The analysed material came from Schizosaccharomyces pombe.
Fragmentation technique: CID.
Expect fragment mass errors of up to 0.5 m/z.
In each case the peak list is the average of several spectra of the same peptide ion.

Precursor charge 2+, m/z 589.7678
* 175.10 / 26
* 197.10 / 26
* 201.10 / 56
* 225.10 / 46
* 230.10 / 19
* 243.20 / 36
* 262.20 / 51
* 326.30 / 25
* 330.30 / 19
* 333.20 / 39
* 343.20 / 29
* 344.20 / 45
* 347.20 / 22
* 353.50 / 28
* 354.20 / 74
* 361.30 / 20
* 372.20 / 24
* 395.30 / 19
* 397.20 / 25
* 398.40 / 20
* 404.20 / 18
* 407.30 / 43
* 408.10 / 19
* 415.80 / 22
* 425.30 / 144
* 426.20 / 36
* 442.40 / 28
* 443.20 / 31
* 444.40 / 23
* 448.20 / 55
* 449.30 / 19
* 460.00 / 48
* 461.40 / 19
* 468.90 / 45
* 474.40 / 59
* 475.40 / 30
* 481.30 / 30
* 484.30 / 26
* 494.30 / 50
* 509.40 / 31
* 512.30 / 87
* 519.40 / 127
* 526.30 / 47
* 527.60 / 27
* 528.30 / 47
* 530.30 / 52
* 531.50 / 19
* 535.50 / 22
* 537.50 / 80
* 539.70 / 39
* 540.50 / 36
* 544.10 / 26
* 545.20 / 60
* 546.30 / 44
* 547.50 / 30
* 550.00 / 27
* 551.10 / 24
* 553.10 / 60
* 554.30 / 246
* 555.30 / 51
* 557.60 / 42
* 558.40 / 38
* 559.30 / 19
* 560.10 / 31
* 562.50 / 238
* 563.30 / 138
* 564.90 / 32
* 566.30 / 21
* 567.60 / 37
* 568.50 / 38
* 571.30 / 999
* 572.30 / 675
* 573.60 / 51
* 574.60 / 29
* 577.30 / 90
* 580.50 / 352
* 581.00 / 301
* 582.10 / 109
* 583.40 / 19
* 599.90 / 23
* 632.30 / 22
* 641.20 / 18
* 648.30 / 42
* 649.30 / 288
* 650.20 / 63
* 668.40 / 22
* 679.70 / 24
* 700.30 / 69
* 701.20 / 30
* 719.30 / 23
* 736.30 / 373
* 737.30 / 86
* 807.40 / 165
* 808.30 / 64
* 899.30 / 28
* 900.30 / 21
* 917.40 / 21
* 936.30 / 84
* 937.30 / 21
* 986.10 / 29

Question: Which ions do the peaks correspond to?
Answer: 175.10 -> y(1) | 225.10 -> b(2)-H2O | 243.20 -> b(2) | 262.20 -> y(2) | 333.20 -> y(3) | 344.20 -> a(3) | 354.20 -> b(3)-H2O | 372.20 -> b(3) | 425.30 -> b(4)-H2O | 426.20 -> b(4)-H2O isotope | 443.20 -> b(4) | 448.20 -> y(4) | 449.30 -> y(4) isotope | 512.30 -> b(5)-H2O | 530.30 -> b(5) | 545.20 -> y(5)-NH3 | 580.50 -> parent-H2O++ | 632.30 -> y(6)-NH3 | 649.30 -> y(6) | 650.20 -> y(6) isotope | 719.30 -> y(7)-NH3 | 736.30 -> y(7) | 737.30 -> y(7) isotope | 807.40 -> y(8) | 808.30 -> y(8) isotope | 917.40 -> b(9) | 936.30 -> y(9) | 937.30 -> y(9) isotope

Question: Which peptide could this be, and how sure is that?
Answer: ELEASSNDASR
Reliability: confident
Other contenders: nothing close

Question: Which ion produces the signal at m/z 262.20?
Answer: m/z 262.20 is y(2): the last 2 residues (SR), charge 1+.

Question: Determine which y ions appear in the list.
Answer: y1, y2, y3, y4, y6, y7, y8 and y9.